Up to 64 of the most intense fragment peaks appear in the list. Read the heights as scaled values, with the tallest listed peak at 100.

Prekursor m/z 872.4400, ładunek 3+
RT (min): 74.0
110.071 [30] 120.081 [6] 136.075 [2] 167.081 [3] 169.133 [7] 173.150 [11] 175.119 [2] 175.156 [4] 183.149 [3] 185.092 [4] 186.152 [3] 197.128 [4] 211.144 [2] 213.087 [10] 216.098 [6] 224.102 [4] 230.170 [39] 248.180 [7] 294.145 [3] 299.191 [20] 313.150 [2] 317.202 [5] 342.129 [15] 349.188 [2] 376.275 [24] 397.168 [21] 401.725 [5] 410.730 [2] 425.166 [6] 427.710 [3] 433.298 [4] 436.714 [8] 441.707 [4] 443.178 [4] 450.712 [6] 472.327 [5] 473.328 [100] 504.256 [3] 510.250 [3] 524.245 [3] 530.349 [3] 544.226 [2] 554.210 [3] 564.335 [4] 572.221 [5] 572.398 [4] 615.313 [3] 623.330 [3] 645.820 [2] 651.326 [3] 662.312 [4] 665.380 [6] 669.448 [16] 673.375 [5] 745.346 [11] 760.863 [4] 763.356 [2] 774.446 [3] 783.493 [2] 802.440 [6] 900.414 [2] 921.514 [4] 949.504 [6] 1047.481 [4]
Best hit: (tmt)-S(ph)PPATHFPDETEITNPVPK(tmt) (0.99)
PTMs: a TMT 6/10/11-plex tag on the N-terminus, phosphorylation on S1 and a TMT 6/10/11-plex tag on K19
Formula: C109[13C]8H182N25[15N]2O38P
Calculated monoisotopic mass: 2614.3086 Da
Error: -4.0 ppm
Intensity explained: 73%
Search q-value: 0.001
Species: Homo sapiens
Neutral mass: 2614.298 Da
Peptide ends: one end was not made by the enzyme
Order not fixed by the main ion series: P2-A4, P8-T14
Interpreted peaks: y1 +K(tmt) 376.275, y2 +P 473.328, y3 +V 572.398, y4 +P 669.448, y5 +N 783.493, b1 +(tmt)-S(ph) 397.168, b4 +PPA 662.312, b5 +T 763.356, b6 +H 900.414, b6 2+ 450.712, b7 +F 1047.481, b7 2+ 524.245, b4-H3PO4 564.335, b5-H3PO4 665.380, b6-H3PO4 802.440, b6-H3PO4 2+ 401.725, b6-H2O 2+ 441.707, b7-H3PO4 949.504, b10-H3PO4 2+ 645.820, b12-H3PO4 2+ 760.863, internal-PV-CO 169.133, internal-PD-CO 185.092, internal-PV 197.128, internal-PD 213.087, internal-TN 216.098, internal-TNP 313.150, internal-PDE 342.129, internal-PDET 443.178, internal-PPATH 504.256, internal-PDETE 572.221, internal-PPATHF 651.326, Imm-H 110.071, Imm-F 120.081, intact tag 230.170

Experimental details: Sample species: Homo sapiens. Experimental condition: strain: HuCCT1; material: biliary tract cancer cells; extract: IMAC phosphopeptide enrichment. The digestion used trypsin. The instrument used was Q Exactive.